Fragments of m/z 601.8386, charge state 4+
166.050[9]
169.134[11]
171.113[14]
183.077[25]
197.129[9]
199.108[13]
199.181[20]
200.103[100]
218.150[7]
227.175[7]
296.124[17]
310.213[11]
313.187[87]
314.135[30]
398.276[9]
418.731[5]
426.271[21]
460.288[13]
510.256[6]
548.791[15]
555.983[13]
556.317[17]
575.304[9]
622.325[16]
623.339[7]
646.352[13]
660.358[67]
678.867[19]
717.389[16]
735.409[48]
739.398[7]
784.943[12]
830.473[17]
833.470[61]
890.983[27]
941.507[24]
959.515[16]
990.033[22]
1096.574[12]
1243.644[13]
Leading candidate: AQLIPTDPVLIFHELAADNKAK
Confidence in the match: firm
Molecular formula: C110H178N28O32
Calculated mass: 2403.3162 Da
Matched intensity: 97%
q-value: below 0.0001
Protein match: Isoleucine--tRNA ligase, cytoplasmic (IleRS, Q8MSW0)
Order not fixed by the main ion series: A1-Q2, A17-D18, N19-K20, A21-K22
Annotation: internal PV-CO at 169.134; internal PT-CO at 171.113; b2-NH3 at 183.077; internal PV at 197.129; internal PT at 199.108; internal LI-CO at 199.181; b2 at 200.103; y2 at 218.150; internal LI at 227.175; internal PTD-H2O at 296.124; internal PVL at 310.213; b3 at 313.187; internal PTD at 314.135; a4 at 398.276; b4 at 426.271; y4 at 460.288; internal PTDPV at 510.256; y10²⁺ at 548.791; y15³⁺ at 555.983; y15³⁺ iso1 at 556.317; y11²⁺ at 622.325; internal PTDPVL at 623.339; y6 at 646.352; y18³⁺ at 660.358; y12²⁺ at 678.867; y7 at 717.389; y13²⁺ at 735.409; b7 at 739.398; y14²⁺ at 784.943; y8 at 830.473; y15²⁺ at 833.470; y16²⁺ at 890.983; y17²⁺ at 941.507; y9 at 959.515; y18²⁺ at 990.033; y10 at 1096.574; y11 at 1243.644

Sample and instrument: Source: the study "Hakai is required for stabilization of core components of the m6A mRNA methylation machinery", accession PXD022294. Sample organism: Drosophila melanogaster. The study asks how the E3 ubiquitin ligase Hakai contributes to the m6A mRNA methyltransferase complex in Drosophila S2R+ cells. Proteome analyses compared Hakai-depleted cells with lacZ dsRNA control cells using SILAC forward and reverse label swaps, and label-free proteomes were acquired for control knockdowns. Sample conditions: strain: S2R+; material: cells; genotype: control knockdown (lacZ dsRNA). Digested with trypsin. The instrument in this experiment was Q Exactive Plus; ions were fragmented by HCD.